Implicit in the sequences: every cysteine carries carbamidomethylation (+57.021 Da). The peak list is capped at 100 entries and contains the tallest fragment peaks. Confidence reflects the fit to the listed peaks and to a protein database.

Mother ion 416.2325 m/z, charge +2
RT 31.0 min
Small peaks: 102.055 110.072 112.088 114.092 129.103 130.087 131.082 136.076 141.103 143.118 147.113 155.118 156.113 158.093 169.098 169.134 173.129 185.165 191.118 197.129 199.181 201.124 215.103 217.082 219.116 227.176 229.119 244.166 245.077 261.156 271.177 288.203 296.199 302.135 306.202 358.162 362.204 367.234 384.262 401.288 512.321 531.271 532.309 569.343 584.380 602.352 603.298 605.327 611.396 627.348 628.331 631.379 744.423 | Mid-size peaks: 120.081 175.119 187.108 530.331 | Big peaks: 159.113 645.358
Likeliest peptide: SVDEIIR [highly likely]
Chemical formula: C35H62N10O13
Theoretical neutral mass: 830.4498 Da
Intensity explained: 72%
Fragment assignments: 175.119 -> y1, 288.203 -> y2, 401.288 -> y3, 530.331 -> y4, 645.358 -> y5, 744.423 -> y6, 187.108 -> b2, 302.135 -> b3, 158.093 -> y1-17, 271.177 -> y2-17, 384.262 -> y3-17, 512.321 -> y4-18, 627.348 -> y5-18, 628.331 -> y5-17, 169.098 -> b2-18, 159.113 -> a2, 199.181 -> int. II-28, 215.103 -> int. VD, 217.082 -> int. DE-28, 227.176 -> int. II, 245.077 -> int. DE, 358.162 -> int. DEI, 102.055 -> imm E, 112.088 -> imm R-17

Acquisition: The sample was taken from Mus musculus. Recorded for this sample: strain: T. gondii ME49 expressing GFP and luciferase; material: bone marrow-derived dendritic cells; treatment: Toxoplasma gondii infection; time: 2 h post-infection. Cleaved with trypsin. Fragmentation: HCD; instrument: Q Exactive HF.